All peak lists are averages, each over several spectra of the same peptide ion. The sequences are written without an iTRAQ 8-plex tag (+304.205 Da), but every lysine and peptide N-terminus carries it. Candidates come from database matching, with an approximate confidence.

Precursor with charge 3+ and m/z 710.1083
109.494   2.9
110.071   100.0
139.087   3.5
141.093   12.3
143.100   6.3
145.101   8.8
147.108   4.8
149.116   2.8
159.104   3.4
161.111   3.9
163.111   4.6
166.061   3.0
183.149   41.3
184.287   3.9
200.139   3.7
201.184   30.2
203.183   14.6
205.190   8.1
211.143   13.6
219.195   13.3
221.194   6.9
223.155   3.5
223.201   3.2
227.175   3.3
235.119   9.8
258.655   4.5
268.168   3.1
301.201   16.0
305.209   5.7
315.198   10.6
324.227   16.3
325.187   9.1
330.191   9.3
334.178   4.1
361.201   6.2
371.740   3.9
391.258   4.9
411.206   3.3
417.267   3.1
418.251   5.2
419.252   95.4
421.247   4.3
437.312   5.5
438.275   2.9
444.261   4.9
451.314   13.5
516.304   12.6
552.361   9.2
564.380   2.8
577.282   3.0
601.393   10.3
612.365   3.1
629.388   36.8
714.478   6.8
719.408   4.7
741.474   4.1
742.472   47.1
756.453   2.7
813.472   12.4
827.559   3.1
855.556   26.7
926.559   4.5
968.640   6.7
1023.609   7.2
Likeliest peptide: NPILLLHPLGGFTK
How sure: 0.99
Modified residues: only the fixed ones | Theoretical neutral mass: 2127.3030 Da | Intensity explained: 68% | Bonds covered: 12 of 13
Explained peaks: 451.314 [y1] | 552.361 [y2] | 756.453 [y4] | 813.472 [y5] | 926.559 [y6] | 1023.609 [y7] | 419.252 [b1] | 516.304 [b2] | 629.388 [b3] | 742.472 [b4] | 855.556 [b5] | 968.640 [b6] | 268.168 [y2-NH3^2] | 612.365 [b3-NH3] | 391.258 [a1] | 601.393 [a3] | 714.478 [a4] | 827.559 [a5] | 183.149 [PI-CO internal] | 211.143 [PI internal] | 227.175 [IL internal] | 235.119 [HP internal] | 324.227 [PIL internal] | 325.187 [PLGG internal] | 437.312 [PILL internal] | 110.071 [imm(H)] | 305.209 [cleaved tag]

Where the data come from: The sample was prepared from Arabidopsis thaliana. Fragmentation method: HCD.